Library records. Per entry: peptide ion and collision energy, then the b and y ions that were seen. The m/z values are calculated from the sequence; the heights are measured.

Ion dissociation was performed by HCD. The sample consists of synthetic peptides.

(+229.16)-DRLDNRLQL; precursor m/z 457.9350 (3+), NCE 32
132.102 <12.50> [y1]
251.153 <18.75> [b2++]
345.197 <12.50> [b1]
365.208 <100.00> [b4++]
422.230 <6.25> [b5++]
514.304 <12.50> [y8++]
556.822 <25.00> [b7++]
643.389 <50.00> [y5]
758.416 <6.25> [y6]

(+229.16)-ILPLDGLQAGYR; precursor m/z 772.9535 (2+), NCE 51
175.119 <39.99> [y1]
338.182 <6.00> [y2]
343.254 <100.00> [b1]
395.204 <7.00> [y3]
456.338 <60.99> [b2]
466.241 <9.00> [y4]
553.391 <2.00> [b3]
594.299 <3.00> [y5]
666.475 <3.00> [b4]
707.383 <1.00> [y6]
764.405 <29.00> [y7]
781.502 <9.00> [b5]
838.524 <9.00> [b6]
879.432 <2.00> [y8]
1089.569 <2.00> [y10]

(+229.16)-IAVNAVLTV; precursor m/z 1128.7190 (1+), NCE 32
219.134 <1.00> [y2]
343.254 <29.00> [b1]
414.291 <49.00> [b2]
513.360 <46.00> [b3]
627.403 <56.01> [b4]
698.440 <100.00> [b5]
797.508 <96.00> [b6]
910.592 <48.00> [b7]
1011.640 <16.00> [b8]

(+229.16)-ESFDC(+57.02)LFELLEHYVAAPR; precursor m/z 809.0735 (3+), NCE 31
175.119 <17.00> [y1]
272.172 <17.00> [y2]
343.209 <12.00> [y3]
407.222 <36.01> [y7++]
414.246 <31.01> [y4]
471.743 <9.00> [y8++]
513.314 <47.00> [y5]
528.285 <18.99> [y9++]
584.827 <20.00> [y10++]
676.378 <64.99> [y6]
708.340 <29.00> [b4]
813.437 <85.99> [y7]
868.371 <54.00> [b5]
875.421 <24.00> [b12++]
942.479 <96.00> [y8]
956.953 <26.00> [b13++]
981.455 <100.00> [b6]
1042.006 <22.00> [b15++]
1055.563 <68.02> [y9]
1077.524 <16.00> [b16++]
1128.523 <23.00> [b7]
1168.647 <23.00> [y10]
1257.566 <60.01> [b8]
1297.690 <25.00> [y11]
1370.650 <17.00> [b9]
1612.777 <11.00> [b11]

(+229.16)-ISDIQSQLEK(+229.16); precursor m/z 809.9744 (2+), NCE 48
343.254 <27.00> [b1]
376.276 <24.00> [y1]
430.286 <13.00> [b2]
505.318 <11.00> [y2]
545.313 <100.00> [b3]
618.402 <6.00> [y3]
658.397 <12.00> [b4]
746.461 <2.00> [y4]
786.456 <10.00> [b5]
833.493 <4.00> [y5]
873.488 <4.00> [b6]
1001.547 <3.00> [b7]
1276.695 <1.00> [y9]

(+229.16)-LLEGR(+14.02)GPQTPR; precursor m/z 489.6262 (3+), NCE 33
175.119 <12.00> [y1]
272.172 <7.00> [y2]
299.669 <6.00> [y5++]
328.180 <6.00> [y6++]
343.254 <10.00> [b1]
373.219 <4.00> [y3]
406.763 <12.00> [b5++]
435.274 <5.00> [b6++]
441.749 <100.00> [y8++]
456.338 <11.00> [b2]
501.278 <5.00> [y4]
506.270 <3.00> [y9++]
547.830 <15.00> [b8++]
562.812 <10.00> [y10++]
585.381 <38.99> [b3]
598.353 <33.01> [b9++]
642.402 <7.00> [b4]
646.880 <7.00> [b10++]

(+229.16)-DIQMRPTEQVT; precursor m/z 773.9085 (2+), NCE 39
120.066 <10.00> [y1]
219.134 <5.00> [y2]
345.197 <100.00> [b1]
347.193 <1.00> [y3]
437.244 <15.00> [b5++]
458.281 <32.01> [b2]
485.771 <1.00> [b6++]
536.295 <2.00> [b7++]
586.340 <54.00> [b3]
600.816 <22.00> [b8++]
664.845 <23.00> [b9++]
674.336 <7.00> [y6]
714.379 <6.00> [b10++]
717.380 <17.00> [b4]
830.437 <3.00> [y7]
873.481 <2.00> [b5]
961.477 <3.00> [y8]
1089.536 <3.00> [y9]
1200.624 <3.00> [b8]
1202.620 <17.00> [y10]
1328.683 <3.00> [b9]

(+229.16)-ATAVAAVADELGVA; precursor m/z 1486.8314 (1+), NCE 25
301.207 <3.00> [b1]
402.255 <4.00> [b2]
473.292 <9.00> [b3]
572.361 <23.00> [b4]
643.398 <28.00> [b5]
714.435 <34.01> [b6]
813.503 <73.00> [b7]
884.540 <34.01> [b8]
999.567 <50.00> [b9]
1128.610 <54.00> [b10]
1241.694 <70.02> [b11]
1298.715 <52.00> [b12]
1397.784 <100.00> [b13]